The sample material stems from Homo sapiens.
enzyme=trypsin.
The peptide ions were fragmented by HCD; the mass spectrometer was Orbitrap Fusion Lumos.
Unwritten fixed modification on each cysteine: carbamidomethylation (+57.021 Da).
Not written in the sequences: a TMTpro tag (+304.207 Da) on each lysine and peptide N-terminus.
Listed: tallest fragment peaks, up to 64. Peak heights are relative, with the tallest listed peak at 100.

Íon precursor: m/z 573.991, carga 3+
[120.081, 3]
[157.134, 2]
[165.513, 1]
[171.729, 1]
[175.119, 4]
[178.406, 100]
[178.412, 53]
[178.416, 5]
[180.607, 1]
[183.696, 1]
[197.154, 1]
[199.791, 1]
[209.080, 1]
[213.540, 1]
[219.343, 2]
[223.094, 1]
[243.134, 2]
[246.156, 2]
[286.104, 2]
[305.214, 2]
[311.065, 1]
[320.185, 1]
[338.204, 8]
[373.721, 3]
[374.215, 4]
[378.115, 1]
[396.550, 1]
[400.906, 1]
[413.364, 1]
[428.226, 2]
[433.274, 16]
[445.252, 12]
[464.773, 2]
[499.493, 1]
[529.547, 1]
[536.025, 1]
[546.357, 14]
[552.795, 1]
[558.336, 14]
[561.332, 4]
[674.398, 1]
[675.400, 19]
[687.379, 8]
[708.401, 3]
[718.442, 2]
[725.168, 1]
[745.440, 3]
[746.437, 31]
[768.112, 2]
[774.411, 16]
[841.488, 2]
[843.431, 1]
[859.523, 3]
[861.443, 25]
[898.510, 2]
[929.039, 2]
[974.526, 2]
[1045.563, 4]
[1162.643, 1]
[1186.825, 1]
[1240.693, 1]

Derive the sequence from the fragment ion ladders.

The neutral mass is 1718.951 Da for the 3+ precursor at m/z 573.991.

y ions in order from the C-terminus, measured from water plus a proton (19.018):
y1 175.119: +156.101 = R
y2 246.156: +71.037 = A
y3 374.215: +128.059 = Q
y4 445.252: +71.037 = A
y5 558.336: +113.084 = L/I
y6 687.379: +129.043 = E
y7 774.411: +87.032 = S
y8 861.443: +87.032 = S
y9 974.526: +113.083 = L/I
y10 1045.563: +71.037 = A
Step from the final y ion to the whole peptide (MH+): 674.40 = unidentified residues

Stepping through the b ions from the N-terminus, beginning from a proton (1.007):
b1 433.274: +432.267 = Q with the terminal +304.21
b2 546.357: +113.083 = L/I
b3 675.400: +129.043 = perhaps E
b4 746.437: +71.037 = A
b5 859.523: +113.086 = L/I

That gives QL{129.043}ALSSELAQAR; these steps do not settle the rest. L is written for L/I.

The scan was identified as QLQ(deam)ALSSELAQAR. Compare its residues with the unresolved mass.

129.043: Q(deam), 129.043 by calculation
Whole peptide: calculated 1718.949 Da, measured 1718.951.

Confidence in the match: 0.99
Ions assigned:
y1	175.119
int. LQ(deam)	243.134
y2	246.156
intact tag	305.214
y3	374.215
y4-NH3	428.226
b1	433.274
y4	445.252
b2	546.357
y5	558.336
b3	675.400
y6	687.379
a4	718.442
b4	746.437
y7	774.411
y8-H2O	843.431
b5	859.523
y8	861.443
y9	974.526
y10	1045.563